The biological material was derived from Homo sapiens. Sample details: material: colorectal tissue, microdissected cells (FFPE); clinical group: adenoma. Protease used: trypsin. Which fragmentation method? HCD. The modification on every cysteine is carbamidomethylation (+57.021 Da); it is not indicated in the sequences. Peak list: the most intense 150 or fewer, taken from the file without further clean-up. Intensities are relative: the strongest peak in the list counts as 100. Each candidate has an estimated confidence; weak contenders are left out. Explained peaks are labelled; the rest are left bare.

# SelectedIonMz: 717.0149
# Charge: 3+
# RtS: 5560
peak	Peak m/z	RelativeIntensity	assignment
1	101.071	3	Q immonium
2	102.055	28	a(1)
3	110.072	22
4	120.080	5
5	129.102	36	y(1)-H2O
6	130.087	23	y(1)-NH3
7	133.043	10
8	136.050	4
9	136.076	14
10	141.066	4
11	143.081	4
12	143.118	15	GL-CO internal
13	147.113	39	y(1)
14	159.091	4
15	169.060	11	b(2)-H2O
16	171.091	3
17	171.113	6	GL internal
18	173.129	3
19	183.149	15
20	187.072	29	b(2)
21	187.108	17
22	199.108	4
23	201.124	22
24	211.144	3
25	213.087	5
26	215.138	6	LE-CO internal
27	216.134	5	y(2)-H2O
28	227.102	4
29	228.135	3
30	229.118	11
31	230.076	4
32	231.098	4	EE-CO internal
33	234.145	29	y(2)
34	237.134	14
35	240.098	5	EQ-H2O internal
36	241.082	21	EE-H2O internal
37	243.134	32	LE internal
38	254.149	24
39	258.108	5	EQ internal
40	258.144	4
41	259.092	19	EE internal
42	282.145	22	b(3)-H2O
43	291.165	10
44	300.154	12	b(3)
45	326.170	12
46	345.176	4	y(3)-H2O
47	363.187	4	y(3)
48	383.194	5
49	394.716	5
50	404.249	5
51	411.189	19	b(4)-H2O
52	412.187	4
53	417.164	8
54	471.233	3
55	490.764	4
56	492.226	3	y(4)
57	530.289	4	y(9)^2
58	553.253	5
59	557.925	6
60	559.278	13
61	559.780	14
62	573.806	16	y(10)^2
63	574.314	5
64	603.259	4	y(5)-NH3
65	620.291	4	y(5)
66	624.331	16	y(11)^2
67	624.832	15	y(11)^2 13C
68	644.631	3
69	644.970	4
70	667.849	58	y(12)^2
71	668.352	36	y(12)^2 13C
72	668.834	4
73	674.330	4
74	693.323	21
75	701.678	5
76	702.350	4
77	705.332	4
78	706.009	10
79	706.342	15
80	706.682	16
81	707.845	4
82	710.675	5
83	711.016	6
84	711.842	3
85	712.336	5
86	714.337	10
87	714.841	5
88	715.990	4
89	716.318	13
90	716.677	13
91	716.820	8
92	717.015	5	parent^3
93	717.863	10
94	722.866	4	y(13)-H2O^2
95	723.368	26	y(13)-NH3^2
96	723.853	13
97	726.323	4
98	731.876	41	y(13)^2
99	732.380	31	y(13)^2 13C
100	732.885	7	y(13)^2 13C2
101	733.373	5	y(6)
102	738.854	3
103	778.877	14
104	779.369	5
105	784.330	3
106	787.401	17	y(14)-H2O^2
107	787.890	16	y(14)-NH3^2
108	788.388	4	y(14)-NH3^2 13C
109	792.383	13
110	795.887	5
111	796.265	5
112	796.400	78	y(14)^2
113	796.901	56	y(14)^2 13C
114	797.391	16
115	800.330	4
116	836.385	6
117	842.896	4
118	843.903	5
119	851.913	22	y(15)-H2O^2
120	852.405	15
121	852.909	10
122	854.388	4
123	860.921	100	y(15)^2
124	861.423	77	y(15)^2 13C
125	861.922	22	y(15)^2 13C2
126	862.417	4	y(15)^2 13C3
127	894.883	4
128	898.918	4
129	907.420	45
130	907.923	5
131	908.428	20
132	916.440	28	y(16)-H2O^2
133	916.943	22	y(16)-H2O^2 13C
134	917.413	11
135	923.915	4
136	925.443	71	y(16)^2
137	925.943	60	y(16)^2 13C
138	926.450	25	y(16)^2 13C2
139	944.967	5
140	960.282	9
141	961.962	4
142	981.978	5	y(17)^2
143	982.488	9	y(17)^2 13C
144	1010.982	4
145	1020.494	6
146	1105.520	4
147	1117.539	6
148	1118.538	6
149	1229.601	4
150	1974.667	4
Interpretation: EGLEEEQSTSGRLLQEESK (very high)
Mods: none; Error: +2.2 ppm; Backbone bonds with an ion: 15 of 18; Protein match: ATP-binding cassette sub-family C member 10 (ABCC10, Q5T3U5); Location: 845-863; Protein's organism: Homo sapiens; Residues whose order the peaks leave open: E1-G2, G11-L13